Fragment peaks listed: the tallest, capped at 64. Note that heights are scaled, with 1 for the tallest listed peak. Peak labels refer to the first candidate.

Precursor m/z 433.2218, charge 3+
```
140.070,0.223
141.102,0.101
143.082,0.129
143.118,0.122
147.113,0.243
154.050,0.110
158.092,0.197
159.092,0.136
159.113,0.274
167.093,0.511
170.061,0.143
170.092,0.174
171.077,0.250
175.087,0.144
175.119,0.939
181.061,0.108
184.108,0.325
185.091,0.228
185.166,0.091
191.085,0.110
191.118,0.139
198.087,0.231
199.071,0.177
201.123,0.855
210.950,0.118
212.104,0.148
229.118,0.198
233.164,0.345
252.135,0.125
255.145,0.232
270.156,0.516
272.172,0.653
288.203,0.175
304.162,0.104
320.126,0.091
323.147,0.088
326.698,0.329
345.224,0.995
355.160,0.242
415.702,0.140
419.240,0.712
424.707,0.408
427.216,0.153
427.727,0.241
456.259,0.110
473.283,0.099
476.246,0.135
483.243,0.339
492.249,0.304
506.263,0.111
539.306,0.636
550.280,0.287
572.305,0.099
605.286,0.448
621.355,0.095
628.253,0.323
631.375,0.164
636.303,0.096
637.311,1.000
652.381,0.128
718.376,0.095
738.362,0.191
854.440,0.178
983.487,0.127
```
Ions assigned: 175.12: y1; 288.20: y2; 345.22: y3; 539.31: y4; 270.16: y4++; 326.70: y5++; 854.44: y7; 427.73: y7++; 983.49: y8; 492.25: y8++; 158.09: y1-NH3; 483.24: y8-H2O++; 198.09: b2-H2O; 199.07: b2-NH3; 628.25: b6-H2O; 427.22: precursor-H2O+++
Sequence: QSVESDIH[+57.0215]GLR
Match confidence: fairly high
Other contenders: n/a
Modified residues: carbamidomethylation on H8; Theoretical neutral mass: 1296.6422 Da; Share of listed intensity explained: 35%; Bond coverage: 7 of 10; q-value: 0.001; From protein: Keratin, type I cytoskeletal 18 (Krt18, Q5BJY9); Taxon: Rattus norvegicus

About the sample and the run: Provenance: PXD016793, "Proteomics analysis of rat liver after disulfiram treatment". Source species: Rattus norvegicus. Conditions of this sample: strain: Sprague-Dawley; material: liver; treatment: disulfiram; dose: 100 mg/kg body weight; medium: standard diet; time: 12 weeks. For digestion, trypsin was used. Spectra were recorded on Q Exactive using HCD fragmentation.